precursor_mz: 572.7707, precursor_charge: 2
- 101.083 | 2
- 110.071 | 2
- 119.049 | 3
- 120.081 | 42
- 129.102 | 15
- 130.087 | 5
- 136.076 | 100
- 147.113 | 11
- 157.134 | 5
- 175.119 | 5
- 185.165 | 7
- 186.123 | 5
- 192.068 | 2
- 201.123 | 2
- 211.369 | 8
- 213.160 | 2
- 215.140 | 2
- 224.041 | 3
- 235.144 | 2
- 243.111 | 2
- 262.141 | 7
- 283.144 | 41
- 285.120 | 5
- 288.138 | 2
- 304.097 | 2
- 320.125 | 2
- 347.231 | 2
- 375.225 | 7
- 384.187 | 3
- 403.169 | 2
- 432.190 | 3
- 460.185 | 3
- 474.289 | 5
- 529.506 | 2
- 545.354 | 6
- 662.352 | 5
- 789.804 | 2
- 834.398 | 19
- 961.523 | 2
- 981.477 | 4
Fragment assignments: 120.081: imm. F, 129.102: y1-H2O, 130.087: y1-NH3, 136.076: imm. Y, 147.113: y1, 185.165: int(VI-CO), 213.160: int(VI), 262.141: y2, 283.144: a2, 288.138: int(GMV), 304.097: int(DGM), 320.125: int(FGD), 375.225: y3, 474.289: y4, 662.352: y6, 834.398: y8, 981.477: y9
Top candidate: YFGDGMVIDK 99%
Elemental formula: C52H77N11O16S; Monoisotopic mass: 1143.5270 Da; Precursor mass error: -0.2 ppm; Matched intensity: 79%; From protein: Oligopeptidase PepF (pepF, O31605); Location: 562-571; Protein's organism: Bacillus subtilis; Order not shown by the fragments: G3-D4, G5-M6

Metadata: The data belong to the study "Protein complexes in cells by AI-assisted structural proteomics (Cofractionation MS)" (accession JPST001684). Origin (species): Bacillus subtilis subsp. subtilis str. 168. Conditions of this sample: strain: 168. The peptides result from digestion with trypsin. Run on Q Exactive.